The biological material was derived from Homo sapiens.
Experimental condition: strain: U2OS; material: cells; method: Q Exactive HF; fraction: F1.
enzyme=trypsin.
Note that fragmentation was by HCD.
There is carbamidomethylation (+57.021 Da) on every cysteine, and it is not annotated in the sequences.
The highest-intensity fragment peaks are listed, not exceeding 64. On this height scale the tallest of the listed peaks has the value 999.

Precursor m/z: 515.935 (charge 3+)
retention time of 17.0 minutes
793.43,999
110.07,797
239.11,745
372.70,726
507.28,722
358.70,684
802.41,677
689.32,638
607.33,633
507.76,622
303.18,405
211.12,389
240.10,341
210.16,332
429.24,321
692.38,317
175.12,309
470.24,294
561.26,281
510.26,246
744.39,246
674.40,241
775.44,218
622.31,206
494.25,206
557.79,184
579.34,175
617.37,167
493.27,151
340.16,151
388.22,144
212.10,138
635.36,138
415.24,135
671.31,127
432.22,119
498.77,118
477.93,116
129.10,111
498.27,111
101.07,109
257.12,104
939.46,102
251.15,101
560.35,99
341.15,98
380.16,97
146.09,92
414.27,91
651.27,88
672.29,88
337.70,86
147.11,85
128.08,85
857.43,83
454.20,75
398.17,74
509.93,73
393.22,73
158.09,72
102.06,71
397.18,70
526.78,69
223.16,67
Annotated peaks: 101.07: imm Q | 102.06: imm E | 110.07: imm H | 158.09: y1-NH3 | 175.12: y1 | 211.12: b2-NH3 | 223.16: int HL-CO | 239.11: b4-NH3^2 | 251.15: int HL | 303.18: y2 | 340.16: b3-NH3 | 372.70: b6^2 | 429.24: b7^2 | 432.22: y3 | 470.24: y7^2 | 493.27: b8^2 | 494.25: b4 | 509.93: p-H2O^3 | 510.26: p-NH3^3 | 526.78: y8^2 | 557.79: b9^2 | 561.26: y4 | 579.34: a5 | 607.33: b5 | 622.31: b10^2 | 671.31: y5-H2O | 672.29: y5-NH3 | 689.32: y5 | 744.39: b6 | 802.41: y6 | 939.46: y7
Call: AREHLHLQEEQR 99%
PTMs: none | Matched intensity: 56% | Source protein: Protein FAM193A (FAM193A, P78312) | Residues: 891-902 | Taxon: Homo sapiens | Residues whose order the peaks leave open: A1-H4